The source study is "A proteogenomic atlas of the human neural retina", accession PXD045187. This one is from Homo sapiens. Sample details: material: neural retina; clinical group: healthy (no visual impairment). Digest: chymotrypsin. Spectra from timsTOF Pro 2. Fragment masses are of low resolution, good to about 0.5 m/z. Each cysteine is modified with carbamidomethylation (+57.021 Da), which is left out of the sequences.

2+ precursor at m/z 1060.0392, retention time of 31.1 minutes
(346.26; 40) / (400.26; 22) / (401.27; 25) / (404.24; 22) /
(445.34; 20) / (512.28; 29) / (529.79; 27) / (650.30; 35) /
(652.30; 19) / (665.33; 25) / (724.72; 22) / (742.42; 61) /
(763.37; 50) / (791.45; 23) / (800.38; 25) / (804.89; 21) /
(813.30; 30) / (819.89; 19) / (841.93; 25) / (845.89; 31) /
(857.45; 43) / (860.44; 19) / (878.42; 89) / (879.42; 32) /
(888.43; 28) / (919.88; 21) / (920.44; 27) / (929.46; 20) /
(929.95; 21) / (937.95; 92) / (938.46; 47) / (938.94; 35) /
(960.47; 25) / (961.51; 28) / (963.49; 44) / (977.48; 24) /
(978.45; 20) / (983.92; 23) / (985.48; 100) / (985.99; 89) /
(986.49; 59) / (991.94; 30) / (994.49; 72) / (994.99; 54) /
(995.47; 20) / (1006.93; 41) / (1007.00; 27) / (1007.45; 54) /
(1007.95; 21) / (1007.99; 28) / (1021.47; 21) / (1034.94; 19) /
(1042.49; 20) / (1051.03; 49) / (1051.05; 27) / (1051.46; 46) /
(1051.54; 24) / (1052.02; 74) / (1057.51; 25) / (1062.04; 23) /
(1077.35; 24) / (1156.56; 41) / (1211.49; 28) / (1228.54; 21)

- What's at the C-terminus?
  Leucine or isoleucine (L/I).

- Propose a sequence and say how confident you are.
    VDIAKSQDAEVGDGTTSVTLL: 98%

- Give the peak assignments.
  - y3, 346.26
- y4, 445.34
- b7, 742.42
- y8, 791.45
- b8, 857.45
- y9-H2O, 888.43
- b19^2, 937.95
- y10, 963.49
- b20^2, 994.49
- precursor-H2O^2, 1051.03
- precursor-NH3^2, 1052.02
- b10, 1057.51
- b11, 1156.56

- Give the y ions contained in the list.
  y3, y4, y8 and y10.